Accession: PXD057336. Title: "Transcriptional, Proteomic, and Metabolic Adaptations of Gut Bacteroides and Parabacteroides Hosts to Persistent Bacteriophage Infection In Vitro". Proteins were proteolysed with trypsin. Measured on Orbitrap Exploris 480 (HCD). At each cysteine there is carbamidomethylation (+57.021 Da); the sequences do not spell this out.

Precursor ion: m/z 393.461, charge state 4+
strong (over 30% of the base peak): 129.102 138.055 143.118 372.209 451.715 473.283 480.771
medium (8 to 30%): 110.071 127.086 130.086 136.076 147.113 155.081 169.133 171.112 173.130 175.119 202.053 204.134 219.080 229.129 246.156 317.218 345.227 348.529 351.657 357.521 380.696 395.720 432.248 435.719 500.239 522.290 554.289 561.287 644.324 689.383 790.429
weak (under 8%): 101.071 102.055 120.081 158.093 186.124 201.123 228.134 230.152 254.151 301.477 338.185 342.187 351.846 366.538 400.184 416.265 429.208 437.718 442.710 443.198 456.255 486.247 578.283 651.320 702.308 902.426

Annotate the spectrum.
101.071 = immonium Q; 110.071 = immonium H; 158.093 = y1-NH3; 173.130 = a2; 175.119 = y1; 201.123 = b2; 228.134 = int(VGA); 229.129 = y2-NH3; 246.156 = y2; 254.151 = int(PVG); 301.477 = b8(3+); 338.185 = b3; 345.227 = y3; 416.265 = y4; 442.710 = b8-H2O(2+); 443.198 = b8-NH3(2+); 451.715 = b8(2+); 456.255 = y5-NH3; 473.283 = y5; 500.239 = b9(2+); 578.283 = b11(2+); 651.320 = b6; 902.426 = b8

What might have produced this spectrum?
SIHNQAHNPVGAVAR, probability 99%
Another precursor seems to contribute: AM(ox)GITKEDIGK, charge 3, m/z 393.54; its peaks: 147.113 = y1; 204.134 = y2; 219.080 = b2; 317.218 = y3; 432.248 = y4; 561.287 = y5; 689.383 = y6; 790.429 = y7